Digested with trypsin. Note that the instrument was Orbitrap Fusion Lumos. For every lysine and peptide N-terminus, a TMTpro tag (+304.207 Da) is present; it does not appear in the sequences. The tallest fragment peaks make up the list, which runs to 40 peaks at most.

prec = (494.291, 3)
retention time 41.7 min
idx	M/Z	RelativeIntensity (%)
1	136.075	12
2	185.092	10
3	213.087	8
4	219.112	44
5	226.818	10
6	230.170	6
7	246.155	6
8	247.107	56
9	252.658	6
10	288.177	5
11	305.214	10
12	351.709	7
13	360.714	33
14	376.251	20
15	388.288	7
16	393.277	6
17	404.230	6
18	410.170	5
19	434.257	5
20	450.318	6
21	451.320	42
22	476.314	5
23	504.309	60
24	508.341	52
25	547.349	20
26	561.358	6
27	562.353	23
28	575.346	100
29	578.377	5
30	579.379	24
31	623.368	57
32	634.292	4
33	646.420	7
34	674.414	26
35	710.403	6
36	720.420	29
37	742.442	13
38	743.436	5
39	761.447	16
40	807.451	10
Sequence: AQAVSPDGK
Confidence: 99%
Modifications: only the fixed ones
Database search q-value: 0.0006
Stretches of unproven order: none
Fragment assignments:
* 575.35 = b3
* 504.31 = b2
* 623.37 = y3
* 508.34 = y2
* 451.32 = y1
* 360.71 = y4++
* 720.42 = y4
* 674.41 = b4
* 376.25 = b1
* 547.35 = a3
* 761.45 = b5
* 807.45 = y5
* 305.21 = whole tag
* 185.09 = internal SP
* 213.09 = internal PD
* 351.71 = y4-H2O++
* 646.42 = a4
* 404.23 = y5++
* 476.31 = a2
* 743.44 = b5-H2O